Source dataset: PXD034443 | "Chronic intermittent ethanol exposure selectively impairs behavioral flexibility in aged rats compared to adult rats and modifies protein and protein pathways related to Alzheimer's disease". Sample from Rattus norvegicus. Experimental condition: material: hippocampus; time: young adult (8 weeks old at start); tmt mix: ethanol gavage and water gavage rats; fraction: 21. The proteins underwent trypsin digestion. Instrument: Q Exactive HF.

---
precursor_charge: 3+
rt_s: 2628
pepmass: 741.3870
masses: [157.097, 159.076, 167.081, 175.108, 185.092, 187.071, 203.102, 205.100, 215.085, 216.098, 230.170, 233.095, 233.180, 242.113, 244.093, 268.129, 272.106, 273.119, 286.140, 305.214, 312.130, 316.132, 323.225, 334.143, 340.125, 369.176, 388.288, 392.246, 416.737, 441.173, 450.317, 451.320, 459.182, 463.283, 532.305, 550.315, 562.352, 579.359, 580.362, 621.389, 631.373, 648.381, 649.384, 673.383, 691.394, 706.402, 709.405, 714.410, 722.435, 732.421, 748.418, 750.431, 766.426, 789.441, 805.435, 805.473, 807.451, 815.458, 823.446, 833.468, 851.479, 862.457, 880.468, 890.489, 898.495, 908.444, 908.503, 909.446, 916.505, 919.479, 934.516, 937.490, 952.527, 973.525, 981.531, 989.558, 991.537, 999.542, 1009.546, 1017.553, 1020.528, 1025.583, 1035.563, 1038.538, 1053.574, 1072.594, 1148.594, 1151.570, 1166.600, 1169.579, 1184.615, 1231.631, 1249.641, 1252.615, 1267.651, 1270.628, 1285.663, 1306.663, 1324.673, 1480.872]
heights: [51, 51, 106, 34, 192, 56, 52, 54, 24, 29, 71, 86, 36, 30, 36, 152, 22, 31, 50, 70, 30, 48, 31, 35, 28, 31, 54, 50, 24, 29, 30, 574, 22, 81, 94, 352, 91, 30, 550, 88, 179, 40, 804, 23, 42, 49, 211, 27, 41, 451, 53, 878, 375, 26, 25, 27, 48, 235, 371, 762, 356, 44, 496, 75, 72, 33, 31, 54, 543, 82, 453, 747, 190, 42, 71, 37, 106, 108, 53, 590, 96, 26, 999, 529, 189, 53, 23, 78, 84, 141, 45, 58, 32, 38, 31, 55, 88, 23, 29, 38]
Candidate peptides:
1) [TMTpro]-SASVTTTTMTGGGGEEK[TMTpro]	0.99
Mods: a TMTpro tag on the N-terminus and a TMTpro tag on K17
Formula: C79[13C]14H158N20[15N]4O35S
Backbone bonds with an ion: 16 of 16
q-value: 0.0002
Species: Rattus norvegicus
Residues the ladder does not order: none
Ion assignments: 451.32 = y1 | 580.36 = y2 | 709.41 = y3 | 766.43 = y4 | 823.45 = y5 | 880.47 = y6 | 937.49 = y7 | 1038.54 = y8 | 1169.58 = y9 | 1270.63 = y10 | 392.25 = b1 | 463.28 = b2 | 550.32 = b3 | 649.38 = b4 | 750.43 = b5 | 851.48 = b6 | 952.53 = b7 | 1053.57 = b8 | 1184.62 = b9 | 1285.66 = b10 | 562.35 = y2-H2O | 691.39 = y3-H2O | 748.42 = y4-H2O | 805.44 = y5-H2O | 862.46 = y6-H2O | 919.48 = y7-H2O | 1020.53 = y8-H2O | 1151.57 = y9-H2O | 1252.62 = y10-H2O | 532.31 = b3-H2O | 631.37 = b4-H2O | 732.42 = b5-H2O | 833.47 = b6-H2O | 934.52 = b7-H2O | 1035.56 = b8-H2O | 1166.60 = b9-H2O | 1267.65 = b10-H2O | 1324.67 = b11-H2O | 621.39 = a4 | 722.44 = a5 | 1025.58 = a8 | 159.08 = int AS | 175.11 = int TT-CO | 185.09 = int TT-H2O | 187.07 = int GE | 203.10 = int TT | 205.10 = int TM-CO | 215.09 = int TM-H2O | 216.10 = int TGG | 233.10 = int TM | 244.09 = int GGE | 273.12 = int TGGG | 316.13 = int TTM-H2O | 334.14 = int TTM | 305.21 = tag ion